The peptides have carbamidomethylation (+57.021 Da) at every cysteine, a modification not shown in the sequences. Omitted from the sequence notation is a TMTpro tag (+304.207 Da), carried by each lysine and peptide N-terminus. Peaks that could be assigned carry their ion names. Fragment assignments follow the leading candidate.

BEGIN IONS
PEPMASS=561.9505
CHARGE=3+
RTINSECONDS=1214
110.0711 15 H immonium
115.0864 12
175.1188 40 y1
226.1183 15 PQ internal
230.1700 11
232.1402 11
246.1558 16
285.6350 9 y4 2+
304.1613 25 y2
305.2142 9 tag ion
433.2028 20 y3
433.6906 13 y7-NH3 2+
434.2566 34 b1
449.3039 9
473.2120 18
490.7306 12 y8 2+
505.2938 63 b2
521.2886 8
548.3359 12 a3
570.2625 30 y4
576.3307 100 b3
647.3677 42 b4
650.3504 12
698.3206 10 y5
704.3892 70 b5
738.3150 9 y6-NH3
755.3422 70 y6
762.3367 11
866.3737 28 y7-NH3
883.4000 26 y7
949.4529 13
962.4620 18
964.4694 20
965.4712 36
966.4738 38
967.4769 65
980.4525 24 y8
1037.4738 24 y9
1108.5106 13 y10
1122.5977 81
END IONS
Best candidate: EAAAGPQGQHEER
Assignment confidence: almost certain, 99%
Precursor error: -0.0 ppm
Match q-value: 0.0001
Protein: Microtubule-associated protein 1S (Map1s, Q8C052)
Protein's organism: Mus musculus
Order not fixed by the main ion series: none

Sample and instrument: The sample was sourced from Mus musculus. Sample details: material: chondrocytes; extract: total protein (unenriched); fraction: 07. Digest: trypsin. Instrument = Orbitrap Fusion Lumos.